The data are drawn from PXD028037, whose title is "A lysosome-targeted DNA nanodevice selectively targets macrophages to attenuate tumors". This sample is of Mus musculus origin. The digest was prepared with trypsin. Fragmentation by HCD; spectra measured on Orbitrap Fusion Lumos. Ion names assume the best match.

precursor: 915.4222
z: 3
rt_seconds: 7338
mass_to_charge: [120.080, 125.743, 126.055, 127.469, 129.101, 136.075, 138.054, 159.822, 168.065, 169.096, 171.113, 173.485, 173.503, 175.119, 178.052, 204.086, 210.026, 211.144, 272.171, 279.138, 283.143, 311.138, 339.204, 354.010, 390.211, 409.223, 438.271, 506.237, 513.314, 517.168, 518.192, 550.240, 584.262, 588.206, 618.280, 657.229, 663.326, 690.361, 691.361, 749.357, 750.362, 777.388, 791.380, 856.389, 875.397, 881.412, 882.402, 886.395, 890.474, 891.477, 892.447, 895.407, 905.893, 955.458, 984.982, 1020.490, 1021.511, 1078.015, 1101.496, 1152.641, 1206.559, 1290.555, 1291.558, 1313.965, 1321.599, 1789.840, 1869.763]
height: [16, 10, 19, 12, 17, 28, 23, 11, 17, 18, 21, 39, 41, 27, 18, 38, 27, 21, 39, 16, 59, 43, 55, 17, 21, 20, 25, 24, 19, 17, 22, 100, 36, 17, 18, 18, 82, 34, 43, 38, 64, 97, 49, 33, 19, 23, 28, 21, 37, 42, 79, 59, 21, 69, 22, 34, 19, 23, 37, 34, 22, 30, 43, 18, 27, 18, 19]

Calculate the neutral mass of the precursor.
2743.245 Da, where the mass equals 3 times (m/z − 1.00728).

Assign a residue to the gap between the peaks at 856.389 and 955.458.
Gap 99.069: valine (V), residue mass 99.068.

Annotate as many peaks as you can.
175.119,y1
339.204,int. PIQ
390.211,y3
438.271,int. PIQV
518.192,b5
550.240,y4
584.262,int. PLEED
663.326,y5
791.380,y6
856.389,b8
875.397,y7-NH3
886.395,y15-H2O 2+
895.407,y15 2+
955.458,b9
1020.490,y8
1206.559,y10

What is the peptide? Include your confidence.
AEGMEPIQVPLEEDGEQTQIC(+57.02)QSR
Probability: 99%

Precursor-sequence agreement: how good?
Calculated m/z: 915.4216; error: +0.7 ppm.

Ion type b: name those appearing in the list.
b5, b8 and b9.

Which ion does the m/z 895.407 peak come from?
m/z 895.407 is identified as y15 2+, representing the last 15 residues (PLEEDGEQTQICQSR), charge 2+.

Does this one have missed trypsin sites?
No missed cleavages.